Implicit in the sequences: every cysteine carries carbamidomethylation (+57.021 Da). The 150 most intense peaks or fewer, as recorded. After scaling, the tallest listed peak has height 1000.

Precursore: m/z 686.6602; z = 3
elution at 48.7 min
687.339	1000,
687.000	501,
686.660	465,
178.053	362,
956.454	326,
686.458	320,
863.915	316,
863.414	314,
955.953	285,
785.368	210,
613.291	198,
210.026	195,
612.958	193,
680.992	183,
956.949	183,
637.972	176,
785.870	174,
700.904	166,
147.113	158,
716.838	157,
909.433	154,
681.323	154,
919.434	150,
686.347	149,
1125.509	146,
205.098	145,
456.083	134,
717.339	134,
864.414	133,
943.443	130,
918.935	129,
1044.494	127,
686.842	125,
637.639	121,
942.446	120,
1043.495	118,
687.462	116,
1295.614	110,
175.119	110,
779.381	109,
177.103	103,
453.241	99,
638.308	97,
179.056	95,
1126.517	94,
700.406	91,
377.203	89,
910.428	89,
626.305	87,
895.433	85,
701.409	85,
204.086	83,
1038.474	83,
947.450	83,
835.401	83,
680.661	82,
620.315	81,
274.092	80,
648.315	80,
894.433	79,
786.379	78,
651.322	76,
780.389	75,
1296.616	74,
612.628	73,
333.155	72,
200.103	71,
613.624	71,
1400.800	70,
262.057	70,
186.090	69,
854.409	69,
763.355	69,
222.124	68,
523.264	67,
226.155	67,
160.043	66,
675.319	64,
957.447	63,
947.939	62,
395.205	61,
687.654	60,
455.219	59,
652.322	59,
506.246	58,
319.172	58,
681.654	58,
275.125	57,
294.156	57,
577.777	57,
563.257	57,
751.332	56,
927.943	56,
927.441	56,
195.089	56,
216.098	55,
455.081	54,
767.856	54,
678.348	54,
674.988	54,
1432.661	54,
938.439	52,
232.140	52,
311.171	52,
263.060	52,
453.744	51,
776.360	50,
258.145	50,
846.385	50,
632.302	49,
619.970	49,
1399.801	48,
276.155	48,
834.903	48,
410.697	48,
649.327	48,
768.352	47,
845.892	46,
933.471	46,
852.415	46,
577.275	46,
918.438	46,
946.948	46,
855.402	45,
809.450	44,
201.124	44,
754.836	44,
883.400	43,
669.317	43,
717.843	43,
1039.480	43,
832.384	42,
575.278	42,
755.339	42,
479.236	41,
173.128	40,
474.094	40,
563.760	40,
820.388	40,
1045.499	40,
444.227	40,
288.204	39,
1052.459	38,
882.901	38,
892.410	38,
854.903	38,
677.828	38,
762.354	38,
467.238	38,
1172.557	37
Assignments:
y1	147.113
int LS-28	173.128
a2	177.103
int HG	195.089
int LS	201.124
b2	205.098
y2-18	258.145
int HH	275.125
y2	276.155
int GVH	294.156
b3	333.155
y3	377.203
int HGLS	395.205
b8^2	410.697
y7^2	455.219
b9^2	467.238
y4	506.246
y9^2	563.257
y9^2 13C	563.760
b11^2	575.278
b6	626.305
y17^3	637.639
y17^3 13C	637.972
y17^3 13C2	638.308
y11^2	648.315
precursor-18^3	680.661
precursor-17^3	680.992
precursor-17^3 13C	681.323
precursor-17^3 13C2	681.654
precursor^3	686.660
precursor^3 13C	687.000
precursor^3 13C2	687.339
y12^2	716.838
y12^2 13C	717.339
y12^2 13C2	717.843
b14-18^2	767.856
b14-18^2 13C	768.352
y13-18^2	776.360
y13^2	785.368
y13^2 13C	785.870
y13^2 13C2	786.379
b8	820.388
b15-18^2	832.384
y14^2	834.903
y14^2 13C	835.401
y6	852.415
y15-18^2	854.409
y15-18^2 13C	854.903
y15-18^2 13C2	855.402
y15^2	863.414
y15^2 13C	863.915
y15^2 13C2	864.414
b16-18^2	882.901
b16-18^2 13C	883.400
y7-17	892.410
y7	909.433
y16-18^2	918.438
y16-17^2	918.935
y16-17^2 13C	919.434
y16^2	927.441
y16^2 13C	927.943
b9	933.471
y17-18^2	946.948
y17-17^2	947.450
y17^2	955.953
y17^2 13C	956.454
y17^2 13C2	956.949
y17^2 13C3	957.447
y8	1038.474
y8 13C	1039.480
y9	1125.509
y9 13C	1126.517
y11	1295.614
y11 13C	1296.616
y12	1432.661
Shortlist: {"FGQGVHHGLSEGW(+31.99)KETEK": "very likely"}
Mods: dioxidation on W13
Elemental formula: C90H132N26O30
Intensity explained: 59%
Protein match: Suprabasin (SBSN, Q6UWP8)
Protein's organism: Homo sapiens
Measured neutral mass: 2056.959 Da
Order taken from the database: W13-K14

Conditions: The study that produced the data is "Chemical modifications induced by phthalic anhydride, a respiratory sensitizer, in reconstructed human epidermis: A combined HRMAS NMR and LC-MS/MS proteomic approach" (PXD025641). Sample source (organism): Homo sapiens. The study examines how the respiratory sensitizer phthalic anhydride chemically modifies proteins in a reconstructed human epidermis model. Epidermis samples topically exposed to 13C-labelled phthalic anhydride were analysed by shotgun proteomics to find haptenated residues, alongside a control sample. Recorded for this sample: material: reconstructed human epidermis. Protease: trypsin. Measured on Q Exactive HF.